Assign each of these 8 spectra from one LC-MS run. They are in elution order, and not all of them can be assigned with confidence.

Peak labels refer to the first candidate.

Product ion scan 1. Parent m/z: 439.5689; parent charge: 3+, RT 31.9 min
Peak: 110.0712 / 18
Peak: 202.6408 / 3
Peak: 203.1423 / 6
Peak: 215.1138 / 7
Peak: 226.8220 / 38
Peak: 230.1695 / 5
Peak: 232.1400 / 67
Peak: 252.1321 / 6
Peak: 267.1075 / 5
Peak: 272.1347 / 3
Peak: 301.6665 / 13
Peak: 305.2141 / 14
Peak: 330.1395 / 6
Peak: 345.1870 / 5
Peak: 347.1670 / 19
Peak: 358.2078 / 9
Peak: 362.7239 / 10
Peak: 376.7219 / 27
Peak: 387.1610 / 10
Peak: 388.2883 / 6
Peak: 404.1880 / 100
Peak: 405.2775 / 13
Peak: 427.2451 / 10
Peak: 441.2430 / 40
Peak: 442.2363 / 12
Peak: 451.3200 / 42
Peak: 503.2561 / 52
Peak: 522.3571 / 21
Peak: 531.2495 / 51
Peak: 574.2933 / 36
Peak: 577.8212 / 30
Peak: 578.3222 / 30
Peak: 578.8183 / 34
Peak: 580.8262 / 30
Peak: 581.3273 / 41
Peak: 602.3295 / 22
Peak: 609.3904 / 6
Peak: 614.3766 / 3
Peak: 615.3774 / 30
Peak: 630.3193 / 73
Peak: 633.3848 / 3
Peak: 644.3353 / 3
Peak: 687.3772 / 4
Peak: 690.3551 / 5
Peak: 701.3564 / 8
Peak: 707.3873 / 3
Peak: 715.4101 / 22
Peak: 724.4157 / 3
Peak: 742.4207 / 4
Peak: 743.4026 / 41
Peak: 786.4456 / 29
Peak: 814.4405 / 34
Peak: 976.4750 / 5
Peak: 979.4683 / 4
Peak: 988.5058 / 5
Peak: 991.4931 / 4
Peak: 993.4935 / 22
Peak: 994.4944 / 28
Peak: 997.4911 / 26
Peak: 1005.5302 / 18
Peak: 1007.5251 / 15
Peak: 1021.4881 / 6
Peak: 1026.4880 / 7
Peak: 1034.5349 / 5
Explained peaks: 503.26 -> b4, 531.25 -> y5, 644.34 -> y6, 701.36 -> y7, 786.45 -> b7, 814.44 -> y8
Candidates, best first:
* [Acetyl]-M[Oxidation]SIILGIDPGSR 0.75
Neutral mass: 1315.685 Da

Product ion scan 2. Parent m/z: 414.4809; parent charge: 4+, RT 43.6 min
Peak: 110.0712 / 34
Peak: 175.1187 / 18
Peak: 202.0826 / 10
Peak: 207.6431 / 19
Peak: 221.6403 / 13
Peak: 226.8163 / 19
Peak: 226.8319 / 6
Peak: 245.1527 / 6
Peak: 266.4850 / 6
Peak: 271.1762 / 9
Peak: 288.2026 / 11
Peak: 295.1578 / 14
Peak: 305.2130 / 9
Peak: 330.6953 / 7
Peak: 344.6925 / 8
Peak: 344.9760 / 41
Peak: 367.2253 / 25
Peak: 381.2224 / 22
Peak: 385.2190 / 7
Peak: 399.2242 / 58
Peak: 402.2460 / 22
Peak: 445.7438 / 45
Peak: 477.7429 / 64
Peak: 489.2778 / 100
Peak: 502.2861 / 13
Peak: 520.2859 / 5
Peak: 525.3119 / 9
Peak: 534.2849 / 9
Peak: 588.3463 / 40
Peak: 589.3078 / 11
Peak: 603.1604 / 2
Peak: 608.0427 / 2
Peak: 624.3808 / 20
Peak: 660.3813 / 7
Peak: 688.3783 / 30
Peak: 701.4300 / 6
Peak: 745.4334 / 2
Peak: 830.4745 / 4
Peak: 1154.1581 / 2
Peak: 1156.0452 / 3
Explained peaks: 110.07 -> immonium H, 175.12 -> y1, 202.08 -> internal SN, 221.64 -> b1²⁺, 271.18 -> y2-NH3, 288.20 -> y2, 295.16 -> b2²⁺, 305.21 -> whole tag, 344.69 -> b3²⁺, 385.22 -> y3-NH3, 402.25 -> y3, 477.74 -> b5²⁺, 489.28 -> y4, 525.31 -> b2-CH4SO, 534.28 -> b6²⁺, 588.35 -> y5, 589.31 -> b2, 624.38 -> b3-CH4SO, 660.38 -> a3, 688.38 -> b3, 701.43 -> y6, 830.47 -> y7
Candidates, best first:
* [TMTpro]-HM[Oxidation]VHELVSNLR 0.99
Calculated mass: 1653.8946 Da
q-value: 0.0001
Neutral mass: 1653.894 Da

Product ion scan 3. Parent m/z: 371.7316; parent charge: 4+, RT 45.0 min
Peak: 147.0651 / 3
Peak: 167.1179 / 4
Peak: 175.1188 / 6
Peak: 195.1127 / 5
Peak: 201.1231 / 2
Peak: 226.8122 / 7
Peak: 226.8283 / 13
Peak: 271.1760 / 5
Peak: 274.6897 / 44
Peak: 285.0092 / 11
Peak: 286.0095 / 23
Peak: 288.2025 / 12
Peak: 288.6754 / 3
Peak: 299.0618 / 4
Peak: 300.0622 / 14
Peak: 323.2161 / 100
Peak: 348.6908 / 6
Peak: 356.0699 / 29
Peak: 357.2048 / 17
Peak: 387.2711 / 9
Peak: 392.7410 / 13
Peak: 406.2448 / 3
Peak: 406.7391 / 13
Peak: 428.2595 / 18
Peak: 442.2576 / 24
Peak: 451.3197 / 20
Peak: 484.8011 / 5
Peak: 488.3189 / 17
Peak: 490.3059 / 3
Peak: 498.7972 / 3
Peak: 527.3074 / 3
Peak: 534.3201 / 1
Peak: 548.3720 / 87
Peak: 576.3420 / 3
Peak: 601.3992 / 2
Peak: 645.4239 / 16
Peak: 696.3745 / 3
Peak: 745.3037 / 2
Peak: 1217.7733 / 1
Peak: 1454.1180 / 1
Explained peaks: 175.12 -> y1, 271.18 -> y2-NH3, 288.20 -> y2, 288.68 -> b2²⁺, 348.69 -> b3-NH3²⁺, 357.20 -> b3²⁺, 387.27 -> y3, 406.74 -> b4²⁺, 442.26 -> b5²⁺, 488.32 -> y4, 498.80 -> b6²⁺, 576.34 -> b2, 601.40 -> y5, 696.37 -> b3-NH3
Candidates, best first:
* [TMTpro]-DRHVAITVLR 0.80
* [TMTpro]-DRHVALTVLR 0.15
Neutral mass: 1482.897 Da

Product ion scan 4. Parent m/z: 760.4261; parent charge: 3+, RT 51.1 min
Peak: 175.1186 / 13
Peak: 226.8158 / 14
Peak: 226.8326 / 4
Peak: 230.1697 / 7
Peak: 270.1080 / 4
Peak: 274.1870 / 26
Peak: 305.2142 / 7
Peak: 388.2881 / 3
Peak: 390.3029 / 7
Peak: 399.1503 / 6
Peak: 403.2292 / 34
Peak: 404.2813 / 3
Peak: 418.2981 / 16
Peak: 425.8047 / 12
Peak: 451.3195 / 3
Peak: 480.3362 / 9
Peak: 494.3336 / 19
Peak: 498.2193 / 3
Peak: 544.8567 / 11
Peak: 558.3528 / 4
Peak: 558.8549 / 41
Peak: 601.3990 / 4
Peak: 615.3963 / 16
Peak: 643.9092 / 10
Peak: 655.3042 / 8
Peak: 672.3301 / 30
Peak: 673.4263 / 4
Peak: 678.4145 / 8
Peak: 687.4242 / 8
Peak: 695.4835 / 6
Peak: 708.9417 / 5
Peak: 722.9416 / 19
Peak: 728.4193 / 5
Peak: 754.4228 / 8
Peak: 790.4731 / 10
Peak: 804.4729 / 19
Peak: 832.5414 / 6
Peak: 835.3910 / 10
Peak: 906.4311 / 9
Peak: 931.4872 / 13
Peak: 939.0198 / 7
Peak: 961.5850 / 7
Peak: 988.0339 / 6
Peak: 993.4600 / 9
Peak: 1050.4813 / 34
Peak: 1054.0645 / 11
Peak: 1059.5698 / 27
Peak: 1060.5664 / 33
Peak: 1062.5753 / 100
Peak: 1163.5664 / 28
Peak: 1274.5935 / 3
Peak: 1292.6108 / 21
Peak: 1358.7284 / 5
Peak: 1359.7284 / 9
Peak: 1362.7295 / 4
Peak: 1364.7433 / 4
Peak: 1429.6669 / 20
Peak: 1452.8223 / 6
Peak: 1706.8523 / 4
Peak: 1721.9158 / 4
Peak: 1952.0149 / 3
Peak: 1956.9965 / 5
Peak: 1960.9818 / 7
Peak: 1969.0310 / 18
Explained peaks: 175.12 -> y1, 270.11 -> internal PGD, 274.19 -> y2, 305.21 -> whole tag, 390.30 -> a1, 399.15 -> internal PGDE, 403.23 -> y3, 418.30 -> b1, 425.80 -> b2²⁺, 494.33 -> b3²⁺, 498.22 -> internal PGDEV, 558.85 -> b4²⁺, 615.40 -> b5²⁺, 643.91 -> b6²⁺, 655.30 -> y6-NH3, 672.33 -> y6, 678.41 -> b7-H2O²⁺, 687.42 -> b7²⁺, 722.94 -> b8²⁺, 754.42 -> precursor-H2O³⁺, 804.47 -> b9²⁺, 835.39 -> y7, 906.43 -> y8, 931.49 -> y14²⁺, 939.02 -> b12²⁺, 993.46 -> y9, 1050.48 -> y10, 1163.57 -> y11, 1274.59 -> y12-H2O, 1292.61 -> y12, 1429.67 -> y13
Candidates, best first:
* [TMTpro]-IK[TMTpro]HEIGSAYPGDEVR 0.99
Calculated mass: 2278.2567 Da
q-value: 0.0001
Neutral mass: 2278.256 Da

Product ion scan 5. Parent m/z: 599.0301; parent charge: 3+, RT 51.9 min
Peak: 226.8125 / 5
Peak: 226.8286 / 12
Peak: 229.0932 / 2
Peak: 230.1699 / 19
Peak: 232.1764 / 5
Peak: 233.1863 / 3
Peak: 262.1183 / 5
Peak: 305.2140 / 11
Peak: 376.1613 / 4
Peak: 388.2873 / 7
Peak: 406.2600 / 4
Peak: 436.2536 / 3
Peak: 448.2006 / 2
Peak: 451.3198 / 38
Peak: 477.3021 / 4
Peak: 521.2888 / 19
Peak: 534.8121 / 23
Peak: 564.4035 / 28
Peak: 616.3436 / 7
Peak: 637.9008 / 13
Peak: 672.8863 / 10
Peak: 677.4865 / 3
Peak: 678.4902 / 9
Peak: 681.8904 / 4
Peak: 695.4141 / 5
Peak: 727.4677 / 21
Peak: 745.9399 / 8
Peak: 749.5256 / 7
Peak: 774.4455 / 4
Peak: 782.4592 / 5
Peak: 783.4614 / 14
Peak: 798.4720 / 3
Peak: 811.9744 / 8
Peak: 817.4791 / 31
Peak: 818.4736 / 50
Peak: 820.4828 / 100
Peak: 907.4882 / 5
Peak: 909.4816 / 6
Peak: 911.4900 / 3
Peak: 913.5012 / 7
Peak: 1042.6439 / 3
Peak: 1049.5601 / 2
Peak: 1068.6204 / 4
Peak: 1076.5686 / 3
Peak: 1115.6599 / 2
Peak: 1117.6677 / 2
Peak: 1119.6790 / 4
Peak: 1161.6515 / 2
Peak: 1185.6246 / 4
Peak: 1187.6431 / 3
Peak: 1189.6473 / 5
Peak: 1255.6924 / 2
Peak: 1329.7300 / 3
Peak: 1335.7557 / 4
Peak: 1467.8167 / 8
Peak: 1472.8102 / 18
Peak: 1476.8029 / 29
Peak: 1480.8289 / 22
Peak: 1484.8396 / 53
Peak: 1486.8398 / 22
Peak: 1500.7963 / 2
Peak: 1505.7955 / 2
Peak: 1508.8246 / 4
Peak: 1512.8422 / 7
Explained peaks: 305.21 -> whole tag, 406.26 -> b1, 451.32 -> y1, 477.30 -> b3²⁺, 521.29 -> b2, 534.81 -> b4²⁺, 564.40 -> y2, 616.34 -> b5²⁺, 637.90 -> y5²⁺, 672.89 -> b6²⁺, 695.41 -> y6²⁺, 727.47 -> y3, 1068.62 -> b4
Candidates, best first:
* [TMTpro]-TDK[TMTpro]DYLK[TMTpro] 0.99
Calculated mass: 1794.0709 Da
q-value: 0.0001
Neutral mass: 1794.068 Da

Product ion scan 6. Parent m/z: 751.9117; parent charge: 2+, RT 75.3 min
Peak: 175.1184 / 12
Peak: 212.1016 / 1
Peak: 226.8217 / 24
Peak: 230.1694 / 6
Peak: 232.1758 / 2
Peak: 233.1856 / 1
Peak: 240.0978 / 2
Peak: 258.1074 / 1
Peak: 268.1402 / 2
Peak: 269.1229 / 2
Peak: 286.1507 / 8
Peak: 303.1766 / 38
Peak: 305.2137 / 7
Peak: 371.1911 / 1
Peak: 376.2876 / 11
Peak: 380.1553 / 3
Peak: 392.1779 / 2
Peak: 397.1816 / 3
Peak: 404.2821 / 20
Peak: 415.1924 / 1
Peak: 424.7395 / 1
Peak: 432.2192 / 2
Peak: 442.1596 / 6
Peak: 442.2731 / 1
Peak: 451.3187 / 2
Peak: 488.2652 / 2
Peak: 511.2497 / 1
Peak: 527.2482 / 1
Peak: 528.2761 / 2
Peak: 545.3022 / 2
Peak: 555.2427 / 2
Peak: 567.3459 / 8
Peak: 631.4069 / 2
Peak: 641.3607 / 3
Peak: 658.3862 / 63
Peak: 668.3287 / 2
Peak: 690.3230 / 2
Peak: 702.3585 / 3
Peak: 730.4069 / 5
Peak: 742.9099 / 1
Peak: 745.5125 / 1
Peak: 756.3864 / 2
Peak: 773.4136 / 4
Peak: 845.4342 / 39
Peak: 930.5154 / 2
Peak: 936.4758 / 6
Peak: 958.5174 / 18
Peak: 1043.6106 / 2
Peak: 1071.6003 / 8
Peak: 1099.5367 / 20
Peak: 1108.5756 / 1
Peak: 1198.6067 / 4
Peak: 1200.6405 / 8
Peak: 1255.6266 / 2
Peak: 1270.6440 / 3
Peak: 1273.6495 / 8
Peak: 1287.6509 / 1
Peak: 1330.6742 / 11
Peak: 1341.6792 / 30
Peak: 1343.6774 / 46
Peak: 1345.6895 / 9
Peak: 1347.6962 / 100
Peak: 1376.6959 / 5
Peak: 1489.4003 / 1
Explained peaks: 175.12 -> y1, 240.10 -> internal EQ-H2O, 258.11 -> internal EQ, 286.15 -> y2-NH3, 303.18 -> y2, 305.21 -> whole tag, 371.19 -> internal LEQ, 376.29 -> a1, 392.18 -> internal YDL, 404.28 -> b1, 415.19 -> y3-NH3, 432.22 -> y3, 442.16 -> internal YYD, 528.28 -> y4-NH3, 545.30 -> y4, 555.24 -> internal YYDL, 567.35 -> b2, 641.36 -> y5-NH3, 658.39 -> y5, 730.41 -> b3, 742.91 -> precursor-H2O²⁺, 756.39 -> y6-NH3, 773.41 -> y6, 845.43 -> b4, 936.48 -> y7, 958.52 -> b5, 1043.61 -> a6, 1071.60 -> b6, 1099.54 -> y8, 1200.64 -> b7
Candidates, best first:
* [TMTpro]-VYYDLLEQR 0.99
Calculated mass: 1501.8101 Da
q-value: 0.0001
Neutral mass: 1501.809 Da

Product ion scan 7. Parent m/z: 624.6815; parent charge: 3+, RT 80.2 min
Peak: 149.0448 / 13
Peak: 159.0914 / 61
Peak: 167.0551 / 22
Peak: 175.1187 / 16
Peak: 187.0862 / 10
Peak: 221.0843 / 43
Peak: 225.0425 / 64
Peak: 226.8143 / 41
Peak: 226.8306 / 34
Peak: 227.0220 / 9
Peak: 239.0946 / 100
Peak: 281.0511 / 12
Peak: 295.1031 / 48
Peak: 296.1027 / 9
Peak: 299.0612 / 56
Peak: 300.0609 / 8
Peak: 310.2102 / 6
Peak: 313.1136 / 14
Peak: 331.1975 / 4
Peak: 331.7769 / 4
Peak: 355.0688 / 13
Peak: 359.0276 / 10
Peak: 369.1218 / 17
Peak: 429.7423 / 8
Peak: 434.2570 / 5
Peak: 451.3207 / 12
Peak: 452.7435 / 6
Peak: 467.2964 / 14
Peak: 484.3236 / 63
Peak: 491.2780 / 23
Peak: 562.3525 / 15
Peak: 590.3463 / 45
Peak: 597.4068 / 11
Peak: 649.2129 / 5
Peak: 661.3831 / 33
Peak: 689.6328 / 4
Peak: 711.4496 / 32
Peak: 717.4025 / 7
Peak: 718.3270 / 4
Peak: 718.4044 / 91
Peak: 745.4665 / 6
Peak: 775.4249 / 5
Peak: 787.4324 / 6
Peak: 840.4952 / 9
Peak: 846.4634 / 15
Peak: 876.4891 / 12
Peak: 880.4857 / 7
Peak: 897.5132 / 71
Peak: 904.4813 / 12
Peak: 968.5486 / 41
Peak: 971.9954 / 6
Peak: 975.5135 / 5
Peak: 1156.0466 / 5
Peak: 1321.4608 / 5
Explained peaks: 159.09 -> immonium W, 175.12 -> y1, 310.21 -> internal PLV, 434.26 -> b1, 467.30 -> y4-NH3, 484.32 -> y4, 491.28 -> b2, 562.35 -> a3, 590.35 -> b3, 597.41 -> y5, 661.38 -> b4, 711.45 -> y6, 718.40 -> b5, 840.50 -> y7, 876.49 -> a6, 880.49 -> y8-NH3, 897.51 -> y8, 904.48 -> b6, 968.55 -> y9, 975.51 -> b7
Candidates, best first:
* [TMTpro]-EGVAGWAGENLPLVR 0.99
Calculated mass: 1871.0226 Da
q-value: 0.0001
Neutral mass: 1871.023 Da

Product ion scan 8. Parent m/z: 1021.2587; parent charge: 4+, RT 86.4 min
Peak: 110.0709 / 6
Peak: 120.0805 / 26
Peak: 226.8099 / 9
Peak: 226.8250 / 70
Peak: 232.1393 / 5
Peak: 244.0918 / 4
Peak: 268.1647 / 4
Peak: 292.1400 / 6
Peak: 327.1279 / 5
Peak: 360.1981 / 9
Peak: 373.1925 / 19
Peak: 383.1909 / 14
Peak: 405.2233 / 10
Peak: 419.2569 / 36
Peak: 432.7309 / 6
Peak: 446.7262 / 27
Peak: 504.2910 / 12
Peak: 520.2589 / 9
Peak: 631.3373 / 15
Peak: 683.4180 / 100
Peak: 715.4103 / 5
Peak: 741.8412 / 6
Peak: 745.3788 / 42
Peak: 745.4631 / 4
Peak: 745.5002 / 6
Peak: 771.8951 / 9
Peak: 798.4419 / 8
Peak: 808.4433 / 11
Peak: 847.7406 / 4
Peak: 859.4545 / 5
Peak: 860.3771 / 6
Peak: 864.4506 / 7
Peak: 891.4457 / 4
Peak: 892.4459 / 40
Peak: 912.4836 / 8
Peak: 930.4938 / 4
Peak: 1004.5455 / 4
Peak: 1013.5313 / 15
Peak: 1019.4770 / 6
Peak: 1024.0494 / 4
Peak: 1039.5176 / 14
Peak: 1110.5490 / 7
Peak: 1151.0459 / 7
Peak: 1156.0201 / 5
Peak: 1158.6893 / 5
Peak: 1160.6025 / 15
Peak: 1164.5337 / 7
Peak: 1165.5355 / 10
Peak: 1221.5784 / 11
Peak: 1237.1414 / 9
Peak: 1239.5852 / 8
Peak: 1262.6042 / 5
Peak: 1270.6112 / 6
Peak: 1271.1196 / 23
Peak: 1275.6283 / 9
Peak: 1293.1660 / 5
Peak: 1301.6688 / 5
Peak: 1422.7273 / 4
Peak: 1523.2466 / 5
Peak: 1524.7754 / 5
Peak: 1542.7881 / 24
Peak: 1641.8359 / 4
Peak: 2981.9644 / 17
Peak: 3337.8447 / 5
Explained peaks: 110.07 -> immonium H, 120.08 -> immonium F, 232.14 -> y2, 244.09 -> internal EN, 268.16 -> internal PGL, 292.14 -> internal HPG, 327.13 -> internal PDN, 360.20 -> y3, 383.19 -> internal PGLD, 405.22 -> internal PGHI, 419.26 -> b1, 504.29 -> internal PGHIV, 631.34 -> b3, 683.42 -> y6, 745.38 -> b4, 771.90 -> y14²⁺, 798.44 -> y7, 864.45 -> a5, 892.45 -> b5, 912.48 -> y8, 1013.53 -> y9, 1039.52 -> b6, 1110.55 -> b7, 1156.02 -> b18-NH3²⁺, 1160.60 -> y10, 1164.53 -> b18²⁺, 1221.58 -> b8-H2O, 1239.59 -> b8, 1270.61 -> b20²⁺, 1275.63 -> y11, 1524.78 -> y14-H2O, 1542.79 -> y14, 1641.84 -> y15
Candidates, best first:
* [TMTpro]-NPDNFFAENEQAAFHPGHIVPGLDFTNDPLLQGR 0.99
Calculated mass: 4081.0043 Da
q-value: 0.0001
Neutral mass: 4081.006 Da

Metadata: Enzyme used for proteolysis: trypsin. Measured on Orbitrap Fusion Lumos.